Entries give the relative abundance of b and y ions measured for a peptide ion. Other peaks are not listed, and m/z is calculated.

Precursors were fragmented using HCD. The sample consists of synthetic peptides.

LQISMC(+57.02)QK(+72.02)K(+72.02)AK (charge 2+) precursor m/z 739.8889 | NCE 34
147.113; 17 y(1),
218.150; 11 y(2),
242.150; 100 b(2),
355.234; 8 b(3),
418.266; 22 y(3),
618.382; 13 y(4),
746.441; 8 y(5)

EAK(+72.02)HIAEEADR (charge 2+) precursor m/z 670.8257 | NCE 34
175.119; 35 y(1),
201.087; 5 b(2),
290.146; 3 y(2),
361.183; 12 y(3),
401.203; 28 b(3),
402.198; 3 y(7)^2,
470.728; 31 y(8)^2,
490.226; 16 y(4),
526.256; 3 b(9)^2,
538.262; 21 b(4),
570.786; 15 y(9)^2,
606.304; 3 y(10)^2,
619.268; 17 y(5),
651.346; 9 b(5),
690.305; 100 y(6),
722.383; 3 b(6),
803.389; 81 y(7),
851.426; 2 b(7),
940.448; 62 y(8),
980.468; 2 b(8),
1140.564; 7 y(9),
1166.532; 2 b(10)

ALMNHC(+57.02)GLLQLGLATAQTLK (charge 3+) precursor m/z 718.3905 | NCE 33
147.113; 14 y(1),
185.128; 18 b(2),
260.197; 10 y(2),
361.245; 18 y(3),
449.207; 6 b(8)^2,
489.303; 15 y(4),
505.749; 5 b(9)^2,
560.340; 24 y(5),
567.271; 8 b(5),
569.778; 15 b(10)^2,
654.831; 8 b(12)^2,
661.388; 52 y(6),
727.301; 9 b(6),
732.425; 80 y(7),
784.323; 23 b(7),
845.509; 23 y(8),
897.407; 95 b(8),
902.531; 100 y(9),
1010.491; 44 b(9),
1015.615; 43 y(10),
1138.550; 47 b(10),
1143.673; 5 y(11),
1308.655; 16 b(12)